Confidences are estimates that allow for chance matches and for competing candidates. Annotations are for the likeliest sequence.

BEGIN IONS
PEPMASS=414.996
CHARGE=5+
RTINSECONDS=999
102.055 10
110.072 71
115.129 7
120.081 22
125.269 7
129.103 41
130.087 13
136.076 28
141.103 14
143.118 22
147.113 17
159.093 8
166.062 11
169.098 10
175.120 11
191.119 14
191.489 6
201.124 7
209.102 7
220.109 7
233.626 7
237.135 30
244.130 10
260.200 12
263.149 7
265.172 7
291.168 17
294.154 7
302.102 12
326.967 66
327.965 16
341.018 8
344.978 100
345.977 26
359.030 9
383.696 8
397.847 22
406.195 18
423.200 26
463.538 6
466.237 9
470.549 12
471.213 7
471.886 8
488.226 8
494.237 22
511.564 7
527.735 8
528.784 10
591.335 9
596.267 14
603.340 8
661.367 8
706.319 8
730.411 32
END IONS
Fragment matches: y1 +K at 147.113; y3 +GS at 291.168; y4 +N[Deamidated] at 406.195; y6 +YH at 706.319; y9 2+ +GYQ at 527.735; y10 2+ +H at 596.267; y10 3+ at 397.847; y12 3+ +FA at 470.549; b2 +VH at 237.135; b3 +G at 294.154; b4 +E at 423.200; b5 +A at 494.237; y1-H2O at 129.103; y1-NH3 at 130.087; imm. E at 102.055; imm. H at 110.072; imm. F at 120.081; imm. Y at 136.076
Candidate sequences:
- VHGEAPAFAHGYQYHN[Deamidated]GSK, 98%
Calculated mass: 2069.9344 Da
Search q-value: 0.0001
Protein match: DNA-directed RNA polymerase, mitochondrial (RPO41, P13433)
Order taken from the database: V1-H2, P6-A7, F8-A9, G11-Q13, Y14-H15, G17-S18

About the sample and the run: Origin (species): Saccharomyces cerevisiae. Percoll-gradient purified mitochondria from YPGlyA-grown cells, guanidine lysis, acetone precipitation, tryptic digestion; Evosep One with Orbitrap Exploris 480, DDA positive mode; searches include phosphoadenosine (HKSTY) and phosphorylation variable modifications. Conditions of this sample: material: mitochondria; genotype: wild type; method: Orbitrap Exploris 480, DDA positive mode. Digestion: trypsin. Fragmentation technique: HCD.